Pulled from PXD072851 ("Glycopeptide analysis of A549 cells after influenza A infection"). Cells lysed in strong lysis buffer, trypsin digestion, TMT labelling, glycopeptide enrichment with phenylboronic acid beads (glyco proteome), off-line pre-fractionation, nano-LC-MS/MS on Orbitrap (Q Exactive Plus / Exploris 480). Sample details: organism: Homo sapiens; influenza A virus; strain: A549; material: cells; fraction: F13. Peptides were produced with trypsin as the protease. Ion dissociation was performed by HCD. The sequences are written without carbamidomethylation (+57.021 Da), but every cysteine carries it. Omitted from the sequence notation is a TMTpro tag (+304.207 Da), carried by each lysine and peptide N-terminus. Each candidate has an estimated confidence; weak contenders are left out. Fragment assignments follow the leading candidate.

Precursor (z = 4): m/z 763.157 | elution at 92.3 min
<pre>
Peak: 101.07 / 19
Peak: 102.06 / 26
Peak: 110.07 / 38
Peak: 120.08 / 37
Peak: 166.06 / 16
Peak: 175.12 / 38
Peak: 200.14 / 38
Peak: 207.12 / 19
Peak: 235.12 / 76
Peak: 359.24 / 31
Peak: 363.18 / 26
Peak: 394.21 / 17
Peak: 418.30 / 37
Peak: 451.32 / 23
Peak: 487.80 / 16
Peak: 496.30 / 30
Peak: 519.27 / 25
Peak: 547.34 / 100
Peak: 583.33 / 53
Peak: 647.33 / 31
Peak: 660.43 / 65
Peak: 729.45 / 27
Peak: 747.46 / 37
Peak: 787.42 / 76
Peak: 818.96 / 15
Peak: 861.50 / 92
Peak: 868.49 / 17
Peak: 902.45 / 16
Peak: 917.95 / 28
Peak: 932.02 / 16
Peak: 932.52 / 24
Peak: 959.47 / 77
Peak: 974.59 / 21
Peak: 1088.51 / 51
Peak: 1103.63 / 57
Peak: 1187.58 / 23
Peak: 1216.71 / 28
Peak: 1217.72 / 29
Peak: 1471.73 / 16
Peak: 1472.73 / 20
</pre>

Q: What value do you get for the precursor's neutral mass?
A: M = (m/z − 1.00728) × 4 = 3048.599 Da.

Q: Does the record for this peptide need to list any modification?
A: None.

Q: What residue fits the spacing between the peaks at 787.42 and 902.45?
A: The separation is 115.03, consistent with aspartate (D) at residue mass 115.03.

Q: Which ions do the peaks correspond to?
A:
| m/z | ion |
|---|---|
| 175.12 | y1 +R |
| 359.24 | y3 +AI |
| 496.30 | y4 +H |
| 583.33 | y5 +S |
| 787.42 | y7 +GF |
| 394.21 | y7^2 |
| 902.45 | y8 +D |
| 959.47 | y9 +G |
| 1088.51 | y10 +E |
| 1187.58 | y11 +V |
| 1471.73 | y14 +GVQ |
| 418.30 | b1 +L |
| 547.34 | b2 +E |
| 660.43 | b3 +L |
| 747.46 | b4 +S |
| 861.50 | b5 +N |
| 974.59 | b6 +L |
| 1103.63 | b7 +E |
| 1216.71 | b8 +I |
| 932.02 | b14^2 |
| 729.45 | b4-H2O |
| 207.12 | internal-PH-CO |
| 235.12 | internal-PH |
| 363.18 | internal-PHQ |
| 519.27 | internal-PHQGV |
| 647.33 | internal-PHQGVQ |
| 101.07 | Imm-Q |
| 102.06 | Imm-E |
| 110.07 | Imm-H |
| 120.08 | Imm-F |
| 932.52 | b14^2 isotope |
| 1217.72 | b8 isotope |
| 1472.73 | y14 isotope |

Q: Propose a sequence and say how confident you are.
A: LELSNLEIPHQGVQVEGDGFSHAIR
Estimated probability: 99%

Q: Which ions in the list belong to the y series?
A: y1, y3, y4, y5, y7, y8, y9, y10, y11 and y14.

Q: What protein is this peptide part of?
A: Mediator of RNA polymerase II transcription subunit 14 (MED14, O60244, Homo sapiens), residues 659 to 683.

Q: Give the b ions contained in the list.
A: b1, b2, b3, b4, b5, b6, b7, b8 and b14.

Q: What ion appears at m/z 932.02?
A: m/z 932.02 = b14^2; the first 14 residues (LELSNLEIPHQGVQ), charge 2+.